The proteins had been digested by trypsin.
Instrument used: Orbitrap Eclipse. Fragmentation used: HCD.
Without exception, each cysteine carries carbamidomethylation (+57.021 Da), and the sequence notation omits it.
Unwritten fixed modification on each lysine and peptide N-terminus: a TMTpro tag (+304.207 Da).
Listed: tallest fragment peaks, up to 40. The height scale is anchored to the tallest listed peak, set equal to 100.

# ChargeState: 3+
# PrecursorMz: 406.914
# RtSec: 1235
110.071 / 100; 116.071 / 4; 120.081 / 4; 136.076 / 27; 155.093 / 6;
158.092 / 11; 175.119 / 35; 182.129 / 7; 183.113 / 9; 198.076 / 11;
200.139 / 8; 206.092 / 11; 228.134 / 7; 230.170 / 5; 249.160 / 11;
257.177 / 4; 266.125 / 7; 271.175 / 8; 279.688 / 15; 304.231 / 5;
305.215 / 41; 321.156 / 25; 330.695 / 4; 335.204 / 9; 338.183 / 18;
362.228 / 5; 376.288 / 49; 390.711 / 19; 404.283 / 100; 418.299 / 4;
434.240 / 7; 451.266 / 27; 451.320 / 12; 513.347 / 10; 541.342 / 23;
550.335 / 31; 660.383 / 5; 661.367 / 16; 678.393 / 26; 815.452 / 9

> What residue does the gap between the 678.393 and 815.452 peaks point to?
A difference of 137.059 is observed; it matches histidine (H), residue mass 137.059.

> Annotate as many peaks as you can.
175.12 → y1+ +R
338.18 → y2+ +Y
451.27 → y3+ +L
550.34 → y4+ +V
678.39 → y5+ +Q
815.45 → y6+ +H
404.28 → b1+ +V
541.34 → b2+ +H
271.18 → b2++
335.20 → b3++ +Q
158.09 → y1-NH3+
321.16 → y2-NH3+
434.24 → y3-NH3+
661.37 → y5-NH3+
376.29 → a1+
513.35 → a2+
200.14 → internal-QV-CO
228.13 → internal-QV
266.13 → internal-HQ
110.07 → Imm-H
136.08 → Imm-Y
305.22 → cleaved tag

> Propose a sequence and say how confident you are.
VHQVLYR
ID confidence: high, 99%
Could also be: none close

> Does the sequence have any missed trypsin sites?
It has none.

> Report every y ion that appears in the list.
y1, y2, y3, y4, y5 and y6.

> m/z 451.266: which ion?
That's y3+ at m/z 451.266, in other words the last 3 residues (LYR), charge 1+.